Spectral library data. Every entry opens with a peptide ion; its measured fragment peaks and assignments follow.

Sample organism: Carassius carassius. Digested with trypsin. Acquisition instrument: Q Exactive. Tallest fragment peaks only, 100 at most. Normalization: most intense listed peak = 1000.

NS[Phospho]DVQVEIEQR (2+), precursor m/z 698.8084
<901.471, 1000> (y7)
<773.415, 742> (y6)
<674.344, 588> (y5)
<299.099, 356> (b3-H3PO4)
<370.171, 235>
<1000.545, 208> (y8)
<545.304, 195> (y4)
<303.177, 184> (y2)
<884.447, 144> (y7-NH3)
<432.221, 141> (y3)
<446.273, 137>
<883.461, 135> (y7-H2O)
<649.832, 133>
<398.167, 124> (b4-H3PO4)
<974.498, 102>
<175.118, 89> (y1)
<1212.596, 82>
<845.441, 76>
<625.292, 70> (b6-H3PO4)
<730.422, 69>
<1115.560, 69> (y9)
<284.124, 52>
<442.234, 51> (y7-H2O^2)
<650.148, 50>
<418.767, 49>
<242.186, 48>
<650.234, 48>
<184.072, 48> (b2-H3PO4)
<877.961, 47>
<627.807, 45>
<656.342, 43> (y5-H2O)
<592.806, 41>
<526.224, 40> (b5-H3PO4)
<468.151, 40>
<641.313, 40>
<672.817, 39>
<592.221, 39>
<333.188, 38>
<282.048, 36> (b2)
<581.284, 35>
<453.220, 34>
<299.067, 33>
<239.095, 33>
<162.553, 29>
<456.513, 29>
<162.543, 23>
<226.117, 20>
<158.093, 18> (y1-NH3)
<182.262, 18>
<189.273, 17>
Match confidence: confident

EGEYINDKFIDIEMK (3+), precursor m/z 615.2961
<754.455, 1000>
<342.225, 960>
<635.309, 744> (y5)
<457.254, 604>
<570.336, 601>
<895.463, 599> (y7)
<1365.688, 577> (y11)
<662.326, 562>
<748.389, 502> (y6)
<964.594, 494>
<876.458, 474>
<626.815, 464> (y10^2)
<683.422, 450>
<1528.763, 397> (y12)
<278.153, 394> (y2)
<520.280, 339> (y4)
<187.144, 247>
<215.138, 240>
<627.328, 214>
<1130.622, 169>
<858.434, 167>
<418.589, 145>
<859.459, 144>
<298.102, 143> (b3-H2O)
<183.149, 139>
<1762.318, 139>
<211.144, 137>
<415.158, 130>
<461.161, 129> (b4-H2O)
<844.450, 123>
<162.459, 123>
<650.392, 122>
<649.821, 121>
<1023.560, 118> (y8)
<618.318, 115>
<574.254, 104> (b5-H2O)
<389.187, 101> (y3-H2O)
<730.382, 95> (y6-H2O)
<717.887, 89>
<487.264, 87>
<358.074, 85>
<249.161, 77>
<229.118, 77>
<527.452, 76>
<473.765, 76>
<343.166, 76>
<169.060, 76> (b2-H2O)
<260.143, 73> (y2-H2O)
<493.418, 71>
<287.459, 71>
<175.119, 68>
<201.123, 67>
<483.114, 67>
<282.179, 64>
<459.258, 58>
<247.107, 56>
<199.180, 55>
<265.121, 53>
<223.144, 50>
<256.657, 48>
<205.870, 48>
<177.101, 47>
<161.820, 45>
<566.316, 43>
Match confidence: confident

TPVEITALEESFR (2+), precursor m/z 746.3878
<952.466, 1000> (y8)
<1194.591, 732> (y10)
<851.425, 653> (y7)
<1065.546, 515> (y9)
<427.217, 480> (b4)
<649.976, 262>
<418.631, 245>
<1293.677, 234> (y11)
<1169.124, 172>
<667.307, 165> (y5)
<1403.455, 163>
<1061.209, 154>
<538.261, 149> (y4)
<162.487, 132>
<540.301, 125> (b5)
<744.246, 120>
<370.740, 101>
<229.118, 100> (VE internal)
<326.171, 100> (PVE internal)
<199.107, 97> (b2)
<175.119, 90> (y1)
<391.559, 80>
<288.336, 77>
<169.134, 76>
<171.113, 76> (a2)
<277.847, 67>
<162.475, 65>
<288.304, 64>
<173.235, 61>
<167.485, 60>
<169.097, 57>
<193.720, 56>
<164.150, 52>
<172.363, 52>
<157.048, 47>
Match confidence: confident